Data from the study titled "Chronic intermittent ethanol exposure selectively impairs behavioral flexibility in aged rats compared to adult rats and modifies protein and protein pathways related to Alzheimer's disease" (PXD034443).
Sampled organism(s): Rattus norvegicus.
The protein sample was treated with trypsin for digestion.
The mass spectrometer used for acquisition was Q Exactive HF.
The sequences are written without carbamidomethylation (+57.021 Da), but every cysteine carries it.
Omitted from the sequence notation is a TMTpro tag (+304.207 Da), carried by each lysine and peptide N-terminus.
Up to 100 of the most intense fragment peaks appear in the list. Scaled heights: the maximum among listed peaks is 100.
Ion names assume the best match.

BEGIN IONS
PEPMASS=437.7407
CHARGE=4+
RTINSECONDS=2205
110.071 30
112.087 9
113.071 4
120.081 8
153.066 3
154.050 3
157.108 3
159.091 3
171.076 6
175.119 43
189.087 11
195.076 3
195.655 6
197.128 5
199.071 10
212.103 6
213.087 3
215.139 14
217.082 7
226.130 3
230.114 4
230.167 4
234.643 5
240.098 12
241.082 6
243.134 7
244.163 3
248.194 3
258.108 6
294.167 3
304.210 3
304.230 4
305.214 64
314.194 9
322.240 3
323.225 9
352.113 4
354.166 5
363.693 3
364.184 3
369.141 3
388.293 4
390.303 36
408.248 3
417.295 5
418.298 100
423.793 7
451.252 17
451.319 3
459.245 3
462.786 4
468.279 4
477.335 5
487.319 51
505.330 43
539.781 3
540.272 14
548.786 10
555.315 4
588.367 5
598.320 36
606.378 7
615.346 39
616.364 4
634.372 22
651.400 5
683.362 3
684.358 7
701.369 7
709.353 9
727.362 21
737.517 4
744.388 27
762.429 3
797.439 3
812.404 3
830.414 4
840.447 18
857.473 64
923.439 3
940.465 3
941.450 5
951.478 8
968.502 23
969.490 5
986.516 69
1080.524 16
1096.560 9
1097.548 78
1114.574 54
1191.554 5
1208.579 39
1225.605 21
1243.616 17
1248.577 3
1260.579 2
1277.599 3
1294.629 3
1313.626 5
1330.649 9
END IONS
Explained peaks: {"b1": 418.298, "y8-NH3": 1097.548, "y7": 986.516, "whole tag": 305.214, "y6": 857.473, "y8": 1114.574, "b2-H2O": 487.319, "b2": 505.330, "y1": 175.119, "y4": 615.346, "y4-NH3": 598.320, "a1": 390.303, "imm. H": 110.071, "y5": 744.388, "y7-H2O": 968.502, "b3": 634.372, "y5-NH3": 727.362, "y9-H2O": 1225.605, "y6-NH3": 840.447, "y3-NH3": 451.252, "y9": 1243.616, "internal EL-CO": 215.139, "internal EQ-H2O": 240.098, "internal SE-CO": 189.087, "internal SE-H2O": 199.071, "y8-H2O++": 548.786, "imm. R-NH3": 112.087, "y2-NH3": 314.194, "y10": 1330.649, "y8-H2O": 1096.560, "imm. F": 120.081, "a3": 606.378, "internal SE": 217.082, "internal EL": 243.134, "internal EQ": 258.108, "y7-NH3": 969.490, "a2": 477.335, "y10-NH3": 1313.626, "y3++": 234.643, "b3-H2O": 616.364, "y3": 468.279, "internal EQ-CO": 230.114, "y1-H2O": 157.108, "y5-H2O++": 363.693, "y3-NH3++": 226.130, "y5-NH3++": 364.184, "internal HR": 294.167, "b4": 762.429}
Suggested sequence: LSEQELEFHRR (confidence 99%)
Mods: only the fixed ones | Theoretical neutral mass: 1746.9338 Da | Precursor mass error: -0.0 ppm | Species: Rattus norvegicus | Order not shown by the fragments: H9-R10